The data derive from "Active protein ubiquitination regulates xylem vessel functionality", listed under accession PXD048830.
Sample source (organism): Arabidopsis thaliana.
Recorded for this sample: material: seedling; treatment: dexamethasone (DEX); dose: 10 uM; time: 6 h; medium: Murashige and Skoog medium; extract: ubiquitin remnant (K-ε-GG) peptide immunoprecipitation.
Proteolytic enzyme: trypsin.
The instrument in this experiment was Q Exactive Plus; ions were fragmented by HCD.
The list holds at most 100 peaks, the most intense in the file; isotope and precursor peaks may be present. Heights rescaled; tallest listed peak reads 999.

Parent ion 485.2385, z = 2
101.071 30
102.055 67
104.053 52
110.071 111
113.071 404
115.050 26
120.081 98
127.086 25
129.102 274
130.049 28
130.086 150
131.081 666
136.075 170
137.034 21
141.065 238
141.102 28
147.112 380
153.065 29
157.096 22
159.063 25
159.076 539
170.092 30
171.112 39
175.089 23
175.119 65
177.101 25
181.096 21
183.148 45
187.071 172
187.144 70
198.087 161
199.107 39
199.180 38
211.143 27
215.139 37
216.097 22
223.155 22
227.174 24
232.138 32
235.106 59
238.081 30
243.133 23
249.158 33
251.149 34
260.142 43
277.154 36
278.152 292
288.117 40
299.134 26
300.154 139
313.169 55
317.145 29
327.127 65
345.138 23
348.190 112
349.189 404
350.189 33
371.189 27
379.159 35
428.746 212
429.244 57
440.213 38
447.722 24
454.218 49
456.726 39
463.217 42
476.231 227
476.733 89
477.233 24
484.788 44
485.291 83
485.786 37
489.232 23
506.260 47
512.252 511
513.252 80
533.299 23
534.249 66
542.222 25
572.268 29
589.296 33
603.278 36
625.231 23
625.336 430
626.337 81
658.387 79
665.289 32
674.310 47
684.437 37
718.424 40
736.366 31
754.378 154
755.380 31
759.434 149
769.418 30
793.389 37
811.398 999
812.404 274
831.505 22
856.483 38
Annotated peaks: 102.055 [E immonium] | 104.053 [M immonium] | 129.102 [y1-H2O+] | 130.086 [y1-NH3+] | 131.081 [a2+] | 136.075 [Y immonium] | 141.065 [b2-H2O+] | 147.112 [y1+] | 159.076 [b2+] | 187.071 [int(GE)] | 198.087 [b3-H2O+] | 215.139 [int(EL-CO)] | 216.097 [b3+] | 235.106 [int(YA)] | 243.133 [int(EL)] | 249.158 [int(LY-CO)] | 260.142 [y2-H2O+] | 277.154 [int(LY)] | 278.152 [y2+] | 288.117 [int(TGE)] | 300.154 [int(GEL)] | 313.169 [y5++] | 317.145 [a4+] | 327.127 [b4-H2O+] | 345.138 [b4+] | 348.190 [int(LYA)] | 349.189 [y3+] | 350.189 [y3+ M+1] | 440.213 [b5-H2O+] | 447.722 [y8-H2O++] | 456.726 [y8++] | 463.217 [int(GELY)] | 476.231 [prec-H2O++] | 476.733 [prec-H2O++ M+1] | 477.233 [int(ELYA)] | 512.252 [y4+] | 513.252 [y4+ M+1] | 603.278 [b6-H2O+] | 625.336 [y5+] | 626.337 [y5+ M+1] | 674.310 [b7-H2O+] | 736.366 [y6-H2O+] | 754.378 [y6+] | 755.380 [y6+ M+1] | 793.389 [y7-H2O+] | 811.398 [y7+] | 812.404 [y7+ M+1]
Plausible peptides:
  GTGELYAMK (secure)
PTMs: none
Error: -1.3 ppm
Explained intensity: 74%
Bond coverage: 8 of 8
Stretches of unproven order: none